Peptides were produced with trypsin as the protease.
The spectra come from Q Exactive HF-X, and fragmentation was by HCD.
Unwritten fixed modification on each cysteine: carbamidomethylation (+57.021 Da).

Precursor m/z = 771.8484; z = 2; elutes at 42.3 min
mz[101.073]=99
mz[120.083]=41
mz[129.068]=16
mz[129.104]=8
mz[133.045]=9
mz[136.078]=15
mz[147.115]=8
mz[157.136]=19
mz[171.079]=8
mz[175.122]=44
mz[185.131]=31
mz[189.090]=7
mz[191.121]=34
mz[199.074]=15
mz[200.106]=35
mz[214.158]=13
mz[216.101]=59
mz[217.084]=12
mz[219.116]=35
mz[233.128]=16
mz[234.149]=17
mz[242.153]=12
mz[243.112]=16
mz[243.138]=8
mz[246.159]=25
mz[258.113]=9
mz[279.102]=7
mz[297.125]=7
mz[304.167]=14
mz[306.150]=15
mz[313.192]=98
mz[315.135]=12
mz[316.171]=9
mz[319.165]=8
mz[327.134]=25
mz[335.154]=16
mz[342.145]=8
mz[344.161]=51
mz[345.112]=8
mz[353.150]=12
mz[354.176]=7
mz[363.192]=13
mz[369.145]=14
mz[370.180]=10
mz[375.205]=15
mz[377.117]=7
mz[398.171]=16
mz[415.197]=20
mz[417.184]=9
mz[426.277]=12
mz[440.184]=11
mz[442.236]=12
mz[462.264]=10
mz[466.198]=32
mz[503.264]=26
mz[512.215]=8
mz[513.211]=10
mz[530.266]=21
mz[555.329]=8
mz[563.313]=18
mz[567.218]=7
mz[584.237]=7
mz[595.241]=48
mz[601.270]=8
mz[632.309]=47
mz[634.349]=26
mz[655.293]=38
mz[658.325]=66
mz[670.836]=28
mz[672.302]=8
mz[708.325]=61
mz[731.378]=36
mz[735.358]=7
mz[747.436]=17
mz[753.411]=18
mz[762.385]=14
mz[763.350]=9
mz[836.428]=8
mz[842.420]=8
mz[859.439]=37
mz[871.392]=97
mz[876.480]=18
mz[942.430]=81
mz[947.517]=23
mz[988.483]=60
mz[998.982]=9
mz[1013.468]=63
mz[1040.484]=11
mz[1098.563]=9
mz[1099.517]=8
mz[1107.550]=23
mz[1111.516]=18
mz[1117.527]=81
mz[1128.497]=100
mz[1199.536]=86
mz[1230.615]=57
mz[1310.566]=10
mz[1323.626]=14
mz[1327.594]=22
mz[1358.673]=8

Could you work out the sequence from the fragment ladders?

Precursor m/z 771.8484 at 2+ works out to 1541.682 Da neutral mass.

y-ion ladder, read starting at the C-terminus, from H2O plus a proton (19.018):
y1 175.122: +156.104 = R
y2 335.154: +160.032 = C(+57.02)
y3 466.198: +131.044 = M
y4 595.241: +129.043 = E
y5 708.325: +113.084 = L/I
y6 871.392: +163.067 = Y
y7 942.430: +71.038 = A
y8 1013.468: +71.038 = A
y9 1128.497: +115.029 = D
y10 1199.536: +71.039 = A
y11 1327.594: +128.058 = Q
Delta mass, final y ion to intact peptide (MH+): 215.10 = a mass that would fit N + T, or Q + S

b series, read from the N-terminus, beginning at a proton (1.007):
b2 216.101: +215.094 = a mass that would fit N + T, or Q + S
b3 344.161: +128.060 = Q
b4 415.197: +71.036 = A
b ion 601.270: +186.073 = a mass that would fit W, or A + D, or E + G
b ion 672.302: +71.032 = A

Reading, N- to C-terminus: {215.094}QADAAYLEMCR (unresolved stretches are given as masses). L = Leu or Ile.

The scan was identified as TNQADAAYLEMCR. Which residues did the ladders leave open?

TN accounts for the 215.094 gap (calc. 215.091).
Peptide mass: 1541.660 Da (calculated).

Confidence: 99%
Interpreted peaks: 1128.497 [y9+], 101.073 [imm(Q)], 871.392 [y6+], 1199.536 [y10+], 942.430 [y7+], 1013.468 [y8+], 708.325 [y5+], 216.101 [b2+], 344.161 [b3+], 595.241 [y4+], 175.122 [y1+], 655.293 [y11-H2O++], 466.198 [y3+], 327.134 [b3-NH3+], 1327.594 [y11+], 415.197 [b4+], 398.171 [b4-NH3+], 335.154 [y2+], 136.078 [imm(Y)], 199.074 [b2-NH3+], 315.135 [internal QAD], 1310.566 [y11-NH3+], 133.045 [imm(C(cam))], 258.113 [internal ADA], 672.302 [b7+], 601.270 [b6+], 512.215 [b5-H2O+], 584.237 [b6-NH3+]
Probable co-eluting peptide: FASECAEIATVESK, charge 2, m/z 771.37; its peaks: 147.115 [y1+], 219.116 [b2+], 234.149 [y2+], 306.150 [b3+], 363.192 [y3+], 462.264 [y4+], 563.313 [y5+], 634.349 [y6+], 747.436 [y7+], 876.480 [y8+], 947.517 [y9+], 1107.550 [y10+], 1323.626 [y12+]